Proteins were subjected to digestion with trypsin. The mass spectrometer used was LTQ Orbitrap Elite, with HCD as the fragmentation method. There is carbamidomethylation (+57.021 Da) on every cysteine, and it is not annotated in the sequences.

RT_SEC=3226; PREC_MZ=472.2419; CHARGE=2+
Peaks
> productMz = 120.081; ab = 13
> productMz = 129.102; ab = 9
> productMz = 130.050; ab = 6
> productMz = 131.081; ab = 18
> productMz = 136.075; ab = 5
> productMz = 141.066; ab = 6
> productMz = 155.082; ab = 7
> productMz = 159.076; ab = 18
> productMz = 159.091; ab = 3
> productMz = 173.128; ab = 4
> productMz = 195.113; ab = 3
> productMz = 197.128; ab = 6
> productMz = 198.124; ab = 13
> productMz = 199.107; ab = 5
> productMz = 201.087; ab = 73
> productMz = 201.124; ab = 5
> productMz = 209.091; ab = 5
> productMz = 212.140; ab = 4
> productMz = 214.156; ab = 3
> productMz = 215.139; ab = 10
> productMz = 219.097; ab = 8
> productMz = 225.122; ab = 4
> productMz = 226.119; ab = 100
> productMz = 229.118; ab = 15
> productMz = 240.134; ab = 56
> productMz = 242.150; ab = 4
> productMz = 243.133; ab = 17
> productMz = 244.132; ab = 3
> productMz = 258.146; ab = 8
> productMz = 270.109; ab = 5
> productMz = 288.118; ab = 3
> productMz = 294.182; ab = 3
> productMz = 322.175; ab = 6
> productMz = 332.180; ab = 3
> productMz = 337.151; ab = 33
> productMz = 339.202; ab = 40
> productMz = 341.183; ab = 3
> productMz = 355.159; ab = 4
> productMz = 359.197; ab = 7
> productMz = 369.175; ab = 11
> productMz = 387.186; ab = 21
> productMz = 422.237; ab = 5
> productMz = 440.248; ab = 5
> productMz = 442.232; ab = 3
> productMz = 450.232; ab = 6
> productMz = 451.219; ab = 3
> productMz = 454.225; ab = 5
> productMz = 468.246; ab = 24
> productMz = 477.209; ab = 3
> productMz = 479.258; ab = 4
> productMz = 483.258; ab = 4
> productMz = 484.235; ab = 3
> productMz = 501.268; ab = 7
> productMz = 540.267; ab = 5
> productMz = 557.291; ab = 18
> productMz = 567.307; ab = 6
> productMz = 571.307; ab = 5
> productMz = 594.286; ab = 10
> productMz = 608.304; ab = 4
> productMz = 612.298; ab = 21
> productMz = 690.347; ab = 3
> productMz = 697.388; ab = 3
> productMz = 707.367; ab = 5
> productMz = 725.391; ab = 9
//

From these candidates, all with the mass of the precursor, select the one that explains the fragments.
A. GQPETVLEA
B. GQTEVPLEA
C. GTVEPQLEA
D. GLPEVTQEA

Option C: GTVEPQLEA. Matched b and y ions: 4 for A, 4 for B, 8 for C and 2 for D.

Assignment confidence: near certain
Fragment ions: 131.08 (a2), 141.07 (b2-H2O), 159.08 (b2), 173.13 (int TV-CO), 198.12 (int PQ-CO), 201.09 (y2-H2O), 201.12 (int TV), 214.16 (int QL-CO), 215.14 (int LE-CO), 219.10 (y2), 225.12 (int LE-H2O), 226.12 (int PQ), 229.12 (int VE), 240.13 (b3-H2O), 242.15 (int QL), 243.13 (int LE), 258.15 (b3), 332.18 (y3), 337.15 (int EPQ-H2O), 339.20 (int PQL), 355.16 (int EPQ), 369.18 (b4-H2O), 387.19 (b4), 442.23 (y4-H2O), 468.25 (int EPQL), 484.24 (b5), 540.27 (y5-NH3), 557.29 (y5), 594.29 (b6-H2O), 612.30 (b6), 707.37 (b7-H2O)